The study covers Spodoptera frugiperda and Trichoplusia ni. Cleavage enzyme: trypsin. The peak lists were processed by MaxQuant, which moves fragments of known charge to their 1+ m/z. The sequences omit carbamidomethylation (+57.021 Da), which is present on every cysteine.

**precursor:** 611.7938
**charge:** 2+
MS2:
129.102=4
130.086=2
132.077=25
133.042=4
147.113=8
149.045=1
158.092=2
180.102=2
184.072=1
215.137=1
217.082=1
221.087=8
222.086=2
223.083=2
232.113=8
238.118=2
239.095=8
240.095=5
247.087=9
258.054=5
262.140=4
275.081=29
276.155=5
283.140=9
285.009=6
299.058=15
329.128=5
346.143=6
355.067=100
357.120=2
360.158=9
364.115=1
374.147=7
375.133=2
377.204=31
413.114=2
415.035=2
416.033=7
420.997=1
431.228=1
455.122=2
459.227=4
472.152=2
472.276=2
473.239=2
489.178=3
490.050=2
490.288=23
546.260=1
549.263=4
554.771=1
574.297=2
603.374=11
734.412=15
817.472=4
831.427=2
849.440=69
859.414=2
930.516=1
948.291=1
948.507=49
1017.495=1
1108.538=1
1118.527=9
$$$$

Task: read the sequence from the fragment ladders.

Given a precursor m/z of 611.7938 and a charge of 2+, the neutral mass equals 1221.573 Da.

From the C-terminus, the y series, with water plus one proton (19.018) as its origin:
y1 147.113: +128.095 = K
y2 276.155: +129.042 = E
y3 377.204: +101.049 = T
y4 490.288: +113.084 = L/I
y5 603.374: +113.086 = L/I
y6 734.412: +131.038 = M
y7 849.440: +115.028 = D
y8 948.507: +99.067 = V
y9 1108.538: +160.031 = C(+57.02)
How far from the last y ion to MH+? 114.04 = N

The b-ion series, read from the N-terminus, with a start of 1.007 (one proton):
b2 275.081: +274.074 = a gap that fits C(+57.02) + N (order open)
b3 374.147: +99.066 = V
b4 489.178: +115.031 = D

Match = NCVDMIITEK, mass (calc.) = 1221.573 Da. Telling L from I takes more than these masses.

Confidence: high, 99%
Fragment annotation: y1-H2O at 129.102 | y1-NH3 at 130.086 | imm(C(cam)) at 133.042 | y1 at 147.113 | internal-IT at 215.137 | a2 at 247.087 | b2-NH3 at 258.054 | b2 at 275.081 | y2 at 276.155 | internal-VDM at 346.143 | b3-NH3 at 357.120 | internal-DMI at 360.158 | b3 at 374.147 | internal-CVD at 375.133 | y3 at 377.204 | internal-VDMI at 459.227 | b4-NH3 at 472.152 | y4-H2O at 472.276 | b4 at 489.178 | y4 at 490.288 | y9-NH3^2 at 546.260 | y9^2 at 554.771 | y5 at 603.374 | y6 at 734.412 | y7-H2O at 831.427 | y7 at 849.440 | y8 at 948.507 | y9 at 1108.538